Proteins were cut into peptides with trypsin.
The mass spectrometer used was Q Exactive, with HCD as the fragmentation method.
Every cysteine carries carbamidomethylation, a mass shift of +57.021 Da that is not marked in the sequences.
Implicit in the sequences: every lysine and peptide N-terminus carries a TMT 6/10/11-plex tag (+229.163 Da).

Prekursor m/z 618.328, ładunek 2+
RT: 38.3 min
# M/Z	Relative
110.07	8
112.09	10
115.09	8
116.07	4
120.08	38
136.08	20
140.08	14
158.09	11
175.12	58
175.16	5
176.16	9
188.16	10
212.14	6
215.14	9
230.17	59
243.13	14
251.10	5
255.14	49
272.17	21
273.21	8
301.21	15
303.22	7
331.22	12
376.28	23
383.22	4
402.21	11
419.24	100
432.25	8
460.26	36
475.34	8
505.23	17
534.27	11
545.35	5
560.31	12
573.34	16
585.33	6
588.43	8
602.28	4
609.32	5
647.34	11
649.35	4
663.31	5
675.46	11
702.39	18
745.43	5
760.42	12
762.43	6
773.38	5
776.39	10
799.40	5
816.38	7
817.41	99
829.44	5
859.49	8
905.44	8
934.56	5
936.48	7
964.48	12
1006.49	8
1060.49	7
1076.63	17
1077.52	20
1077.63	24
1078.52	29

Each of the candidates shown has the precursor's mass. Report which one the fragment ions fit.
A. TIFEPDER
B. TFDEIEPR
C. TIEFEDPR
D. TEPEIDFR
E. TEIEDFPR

E

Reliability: 99%
Annotation: 112.09 is R-NH3 immonium, 120.08 is F immonium, 158.09 is y(1)-NH3, 175.12 is y(1), 215.14 is internal-EI-CO, 230.17 is intact tag, 243.13 is internal-EI, 255.14 is y(2)-NH3, 272.17 is y(2), 303.22 is a(1), 331.22 is b(1), 402.21 is y(3)-NH3, 419.24 is y(3), 460.26 is b(2), 505.23 is internal-IEDF, 534.27 is y(4), 545.35 is a(3), 573.34 is b(3), 609.32 is precursor-H2O++, 663.31 is y(5), 702.39 is b(4), 776.39 is y(6), 799.40 is b(5)-H2O, 817.41 is b(5), 905.44 is y(7), 936.48 is a(6), 964.48 is b(6)
Probably co-isolated: AMQSLVK, charge 2, m/z 617.88; its peaks: 376.28 is y(1), 432.25 is b(2), 475.34 is y(2), 560.31 is b(3), 588.43 is y(3), 647.34 is b(4), 675.46 is y(4), 760.42 is b(5), 859.49 is b(6), 934.56 is y(6)